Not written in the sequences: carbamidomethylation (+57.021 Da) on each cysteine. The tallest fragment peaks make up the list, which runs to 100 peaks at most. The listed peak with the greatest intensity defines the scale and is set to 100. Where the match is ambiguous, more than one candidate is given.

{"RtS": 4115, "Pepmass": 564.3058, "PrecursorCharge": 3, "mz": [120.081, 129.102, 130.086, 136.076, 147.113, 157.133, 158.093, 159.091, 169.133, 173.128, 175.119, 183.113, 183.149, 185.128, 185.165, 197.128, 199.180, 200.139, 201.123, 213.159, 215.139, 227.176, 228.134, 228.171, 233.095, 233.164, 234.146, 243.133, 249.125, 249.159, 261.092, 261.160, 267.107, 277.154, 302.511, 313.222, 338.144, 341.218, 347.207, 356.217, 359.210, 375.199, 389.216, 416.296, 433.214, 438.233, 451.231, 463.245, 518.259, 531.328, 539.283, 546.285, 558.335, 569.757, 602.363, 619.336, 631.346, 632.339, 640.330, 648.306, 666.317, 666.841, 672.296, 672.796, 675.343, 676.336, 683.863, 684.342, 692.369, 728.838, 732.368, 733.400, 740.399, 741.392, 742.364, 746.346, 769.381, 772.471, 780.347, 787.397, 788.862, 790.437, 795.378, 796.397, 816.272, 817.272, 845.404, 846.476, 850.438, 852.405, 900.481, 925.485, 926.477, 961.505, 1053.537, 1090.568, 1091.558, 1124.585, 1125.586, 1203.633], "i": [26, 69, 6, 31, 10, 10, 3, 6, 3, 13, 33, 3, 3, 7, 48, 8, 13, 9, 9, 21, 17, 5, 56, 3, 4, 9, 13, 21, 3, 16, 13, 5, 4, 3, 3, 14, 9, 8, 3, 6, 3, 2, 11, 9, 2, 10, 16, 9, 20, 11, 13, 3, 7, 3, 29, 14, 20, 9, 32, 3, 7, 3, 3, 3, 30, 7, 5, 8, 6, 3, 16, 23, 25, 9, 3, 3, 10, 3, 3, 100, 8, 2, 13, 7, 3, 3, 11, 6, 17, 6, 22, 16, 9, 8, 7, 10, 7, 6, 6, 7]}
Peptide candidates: {"VKMELEDLMADIKR": "90%"}
Modifications: none
What each peak is:
158.093	y1-NH3
175.119	y1
200.139	y3-NH3++
228.171	b2
359.210	b3
416.296	y3
531.328	y4
602.363	y5
666.841	y11++
732.368	y12++
733.400	y6
787.397	y13-H2O++
845.404	b7
846.476	y7
961.505	y8
1090.568	y9
1203.633	y10

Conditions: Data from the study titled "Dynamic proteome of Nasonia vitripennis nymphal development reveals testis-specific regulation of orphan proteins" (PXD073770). The sample material stems from Nasonia vitripennis. Protein cleavage by trypsin. The measurements were made on Q Exactive HF.